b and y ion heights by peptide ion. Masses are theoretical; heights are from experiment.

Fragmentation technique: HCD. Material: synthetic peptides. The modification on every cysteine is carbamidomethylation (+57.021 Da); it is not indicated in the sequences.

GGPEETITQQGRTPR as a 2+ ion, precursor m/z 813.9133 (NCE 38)
175.119 = 0.700 = y1
212.103 = 0.700 = b3
272.172 = 1.000 = y2
341.146 = 0.600 = b4
373.219 = 0.500 = y3
470.188 = 0.300 = b5
528.799 = 0.300 = y9++
571.236 = 0.300 = b6
579.323 = 1.000 = y10++
586.342 = 0.300 = y5
643.844 = 1.000 = y11++
756.892 = 0.500 = y13++
785.403 = 0.300 = y14++
842.459 = 0.100 = y7
943.507 = 0.400 = y8
1056.591 = 0.100 = y9
1157.639 = 0.200 = y10
1254.607 = 0.200 = b12

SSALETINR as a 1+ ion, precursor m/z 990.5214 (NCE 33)
175.119 = 1.000 = y1
246.108 = 0.440 = b3
289.162 = 0.120 = y2
359.193 = 0.390 = b4
402.246 = 0.280 = y3
488.235 = 0.320 = b5
503.294 = 0.910 = y4
589.283 = 0.320 = b6
702.367 = 0.130 = b7
816.457 = 0.150 = y7

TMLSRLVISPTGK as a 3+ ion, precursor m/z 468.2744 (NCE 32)
147.113 = 0.070 = y1
204.134 = 0.190 = y2
233.095 = 0.120 = b2
245.137 = 0.010 = y5++
295.160 = 0.010 = b5++
305.182 = 0.040 = y3
402.235 = 0.220 = y4
489.267 = 0.170 = y5
529.322 = 0.210 = y10++
585.864 = 1.000 = y11++
589.313 = 0.040 = b5
602.351 = 0.100 = y6
651.384 = 0.200 = y12++
701.419 = 0.030 = y7
702.397 = 0.050 = b6
801.465 = 0.050 = b7
814.503 = 0.030 = y8
1098.634 = 0.010 = b10

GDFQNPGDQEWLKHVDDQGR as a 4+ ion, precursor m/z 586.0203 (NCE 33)
173.056 = 0.080 = b2
175.119 = 0.040 = y1
232.140 = 0.020 = y2
276.132 = 0.260 = y7+++
320.124 = 0.080 = b3
345.164 = 0.010 = y6++
360.199 = 0.320 = y3
413.694 = 0.290 = y7++
448.183 = 0.020 = b4
475.226 = 0.150 = y4
477.741 = 0.110 = y8++
534.283 = 0.110 = y9++
561.601 = 0.060 = y14+++
590.253 = 0.330 = y5
593.952 = 1.000 = y15+++
627.323 = 0.180 = y10++
631.966 = 0.050 = y16+++
689.321 = 0.310 = y6
691.844 = 0.100 = y11++
755.873 = 0.150 = y12++
813.387 = 0.140 = y13++
826.380 = 0.490 = y7
841.898 = 0.310 = y14++
890.424 = 0.340 = y15++
947.446 = 0.060 = y16++
954.475 = 0.150 = y8
1067.559 = 0.040 = y9
1253.639 = 0.010 = y10

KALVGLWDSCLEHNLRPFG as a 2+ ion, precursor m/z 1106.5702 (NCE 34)
200.139 = 0.290 = b2
313.223 = 0.580 = b3
320.160 = 0.170 = y3
412.292 = 0.640 = b4
469.313 = 0.350 = b5
476.262 = 0.310 = y4
582.397 = 0.470 = b6
589.346 = 0.320 = y5
665.322 = 0.130 = y11++
703.389 = 0.500 = y6
722.836 = 0.090 = y12++
768.477 = 0.120 = b7
815.875 = 0.180 = y13++
840.448 = 1.000 = y7
872.417 = 0.100 = y14++
883.504 = 0.290 = b8
900.928 = 0.150 = y15++
946.994 = 0.200 = b16++
950.462 = 0.290 = y16++
969.490 = 0.420 = y8
1007.004 = 0.160 = y17++
1042.523 = 0.220 = y18++
1082.574 = 0.300 = y9
1242.605 = 0.180 = y10
1329.637 = 0.710 = y11
1444.664 = 0.400 = y12
1630.743 = 0.120 = y13

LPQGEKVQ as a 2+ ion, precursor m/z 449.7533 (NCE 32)
147.076 = 0.240 = y1
211.144 = 0.070 = b2
246.145 = 0.050 = y2
339.203 = 0.040 = b3
344.685 = 0.050 = y6++
374.240 = 0.090 = y3
393.211 = 1.000 = y7++
396.224 = 0.040 = b4
525.267 = 0.140 = b5
560.304 = 0.420 = y5
653.362 = 0.030 = b6
688.362 = 0.200 = y6
785.415 = 0.130 = y7

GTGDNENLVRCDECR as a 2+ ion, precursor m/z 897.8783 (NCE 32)
175.119 = 0.143 = y1
335.150 = 0.357 = y2
464.192 = 0.428 = y3
611.277 = 0.214 = y9++
732.820 = 1.000 = y11++
739.250 = 0.071 = y5
1331.564 = 0.214 = b12
1460.607 = 0.071 = b13

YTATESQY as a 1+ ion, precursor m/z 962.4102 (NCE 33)
265.118 = 1.000 = b2
310.140 = 0.398 = y2
336.155 = 0.229 = b3
397.172 = 0.301 = y3
437.203 = 0.434 = b4
566.246 = 0.349 = b5

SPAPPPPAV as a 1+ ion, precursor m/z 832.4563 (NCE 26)
286.176 = 0.010 = y3
353.182 = 0.040 = b4
383.229 = 0.130 = y4
450.235 = 0.050 = b5
480.282 = 0.310 = y5
547.287 = 0.030 = b6
577.334 = 1.000 = y6
648.372 = 0.140 = y7
715.377 = 0.020 = b8

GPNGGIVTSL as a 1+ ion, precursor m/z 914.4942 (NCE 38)
132.102 = 0.041 = y1
155.081 = 0.204 = b2
219.134 = 0.184 = y2
269.124 = 0.714 = b3
320.182 = 0.041 = y3
326.146 = 1.000 = b4
383.167 = 0.367 = b5
496.251 = 0.204 = b6
595.320 = 0.061 = b7